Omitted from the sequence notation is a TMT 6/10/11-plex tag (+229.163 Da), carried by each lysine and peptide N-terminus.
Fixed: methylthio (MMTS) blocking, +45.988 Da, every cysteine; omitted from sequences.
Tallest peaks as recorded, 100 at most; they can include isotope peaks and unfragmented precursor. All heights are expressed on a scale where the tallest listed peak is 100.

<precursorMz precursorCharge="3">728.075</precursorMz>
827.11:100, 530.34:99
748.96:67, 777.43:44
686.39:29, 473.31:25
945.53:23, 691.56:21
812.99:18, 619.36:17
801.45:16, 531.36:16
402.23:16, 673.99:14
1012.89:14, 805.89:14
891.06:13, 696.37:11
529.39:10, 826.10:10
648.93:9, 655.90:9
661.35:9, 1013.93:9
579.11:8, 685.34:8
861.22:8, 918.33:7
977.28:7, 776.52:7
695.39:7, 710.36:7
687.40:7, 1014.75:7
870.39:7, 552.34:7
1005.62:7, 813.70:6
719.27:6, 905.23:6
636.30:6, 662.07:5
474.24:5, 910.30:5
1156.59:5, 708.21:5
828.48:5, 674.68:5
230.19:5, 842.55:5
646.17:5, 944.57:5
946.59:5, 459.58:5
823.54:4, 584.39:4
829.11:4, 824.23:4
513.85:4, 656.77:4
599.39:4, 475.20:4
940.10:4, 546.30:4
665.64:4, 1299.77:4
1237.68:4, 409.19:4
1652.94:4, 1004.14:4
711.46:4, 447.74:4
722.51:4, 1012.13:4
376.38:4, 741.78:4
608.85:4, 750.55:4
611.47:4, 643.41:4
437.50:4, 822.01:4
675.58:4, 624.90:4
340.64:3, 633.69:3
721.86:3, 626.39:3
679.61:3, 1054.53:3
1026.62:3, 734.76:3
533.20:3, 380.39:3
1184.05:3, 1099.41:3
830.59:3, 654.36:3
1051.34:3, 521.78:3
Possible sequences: {"GDKGEPGGPGADGVPGK": "high, 99%"}
Molecular formula: C86[13C]12H159N22[15N]3O30; Monoisotopic mass: 2181.1998 Da; Explained intensity: 56%; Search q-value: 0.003; Source protein: Collagen alpha-1(III) chain (COL3A1, P02461); Position in protein: 741-757; Taxon: Homo sapiens; Order not shown by the fragments: G1-D2, K3-E5, P9-G10, P15-G16
Annotated peaks: 376.38 y1, 402.23 b2, 473.31 b5++, 513.85 y9++, 521.78 b6++, 530.34 y3, 531.36 y3 13C, 579.11 b8++, 619.36 y12++, 655.90 b10++, 686.39 y5, 687.40 y5 13C, 691.56 b11++, 748.96 b12++, 777.43 b13++, 801.45 y6, 827.11 b14++, 891.06 y15++, 945.53 b5, 946.59 b5 13C, 1026.62 y9, 1156.59 b8, 1237.68 y12, 1652.94 b14

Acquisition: Source organism: Homo sapiens. For digestion, trypsin was used. The fragmentation method was CID, and the measurements were made on Orbitrap Fusion Lumos. The fragment scans are low resolution (about ±0.5 m/z).